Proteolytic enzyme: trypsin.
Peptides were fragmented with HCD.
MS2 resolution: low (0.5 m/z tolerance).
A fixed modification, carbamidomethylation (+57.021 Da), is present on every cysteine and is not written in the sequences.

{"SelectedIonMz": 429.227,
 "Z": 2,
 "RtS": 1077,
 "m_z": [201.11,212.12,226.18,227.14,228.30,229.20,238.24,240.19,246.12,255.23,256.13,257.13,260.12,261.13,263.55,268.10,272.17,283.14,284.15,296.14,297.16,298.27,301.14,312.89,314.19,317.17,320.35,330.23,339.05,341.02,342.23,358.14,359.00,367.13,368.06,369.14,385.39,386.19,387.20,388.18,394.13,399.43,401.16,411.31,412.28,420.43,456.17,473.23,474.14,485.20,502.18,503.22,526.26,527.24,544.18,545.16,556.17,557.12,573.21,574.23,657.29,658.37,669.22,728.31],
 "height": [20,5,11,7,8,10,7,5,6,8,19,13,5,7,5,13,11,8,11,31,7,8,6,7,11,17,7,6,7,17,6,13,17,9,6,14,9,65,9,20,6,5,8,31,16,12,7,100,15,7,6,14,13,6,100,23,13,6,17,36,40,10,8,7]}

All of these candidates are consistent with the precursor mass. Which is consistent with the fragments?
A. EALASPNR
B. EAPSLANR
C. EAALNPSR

Answer: A (EALASPNR). In terms of matched b and y ions, the counts are 9 for A, 6 for B and 7 for C.

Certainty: 0.99
Labelled peaks: 201.11 (b2) | 296.14 (b3-H2O) | 314.19 (b3) | 367.13 (b4-H2O) | 369.14 (y3-NH3) | 386.19 (y3) | 387.20 (y3 13C) | 420.43 (precursor-H2O^2) | 456.17 (y4-NH3) | 473.23 (y4) | 474.14 (y4 13C) | 526.26 (y5-H2O) | 544.18 (y5) | 545.16 (y5 13C) | 657.29 (y6) | 658.37 (y6 13C) | 728.31 (y7)